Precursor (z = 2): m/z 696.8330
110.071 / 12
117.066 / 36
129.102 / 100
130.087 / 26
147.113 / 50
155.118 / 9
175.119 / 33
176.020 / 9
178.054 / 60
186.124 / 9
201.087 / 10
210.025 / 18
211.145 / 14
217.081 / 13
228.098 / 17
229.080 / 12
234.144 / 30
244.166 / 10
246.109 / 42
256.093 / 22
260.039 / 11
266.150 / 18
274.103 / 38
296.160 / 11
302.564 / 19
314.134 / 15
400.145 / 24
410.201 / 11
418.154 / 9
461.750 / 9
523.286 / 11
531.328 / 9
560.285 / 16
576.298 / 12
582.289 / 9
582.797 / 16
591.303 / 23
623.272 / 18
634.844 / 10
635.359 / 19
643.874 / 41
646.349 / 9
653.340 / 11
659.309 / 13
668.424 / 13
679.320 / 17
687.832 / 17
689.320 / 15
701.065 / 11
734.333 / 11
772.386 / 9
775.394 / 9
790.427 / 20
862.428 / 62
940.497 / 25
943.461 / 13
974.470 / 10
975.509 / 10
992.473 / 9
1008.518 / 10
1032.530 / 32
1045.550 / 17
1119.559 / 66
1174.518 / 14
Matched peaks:
y1-H2O	129.102
y10	1119.559
y7	862.428
y1	147.113
a2	246.109
b2	274.103
a1	117.066
y9	1032.530
y1-NH3	130.087
b4-H2O	400.145
b2-H2O	256.093
precursor-H2O++	687.832
y10++	560.285
y8	975.509
b4	418.154
y5	646.349
y4	531.328
y6	775.394
Proposed peptides:
1) [+57.0215]-SESGISEDRIDK: weak
2) SE[+57.0215]SGISEDRIDK: very weak
The fragments leave the site open.
Measured neutral mass: 1391.651 Da

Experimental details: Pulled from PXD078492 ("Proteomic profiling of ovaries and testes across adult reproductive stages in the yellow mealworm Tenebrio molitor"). Origin (species): Tenebrio molitor. Gonad proteins digested to peptides; EASY-nLC 1200 with C18 trap and 15 cm analytical column, 120-min gradient, Q Exactive HF, data-dependent acquisition. Experimental condition: material: ovary; time: 1 days post-eclosion. Protein cleavage by trypsin. Instrument: Q Exactive HF (fragmentation by HCD).